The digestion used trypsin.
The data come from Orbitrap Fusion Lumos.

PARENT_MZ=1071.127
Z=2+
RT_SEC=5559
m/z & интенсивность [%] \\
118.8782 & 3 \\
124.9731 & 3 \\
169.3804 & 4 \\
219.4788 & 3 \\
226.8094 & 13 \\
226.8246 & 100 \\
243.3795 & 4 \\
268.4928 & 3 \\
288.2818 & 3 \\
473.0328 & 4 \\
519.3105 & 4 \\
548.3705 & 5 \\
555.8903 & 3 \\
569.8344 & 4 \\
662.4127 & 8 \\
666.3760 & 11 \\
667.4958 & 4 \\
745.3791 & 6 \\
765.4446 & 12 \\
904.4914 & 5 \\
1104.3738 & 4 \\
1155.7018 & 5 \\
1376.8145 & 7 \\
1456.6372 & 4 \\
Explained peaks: 765.4446 -> b4 | 666.3760 -> b3 | 662.4127 -> y4 | 1376.8145 -> y10 | 548.3705 -> y2 | 519.3105 -> b2
Ranked matches: {"(tmtpro)-DVFVPIDYIIGGPK(tmtpro)": "fairly high"}
Elemental formula: C90[13C]14H163N17[15N]4O26; Bonds covered: 5 of 13; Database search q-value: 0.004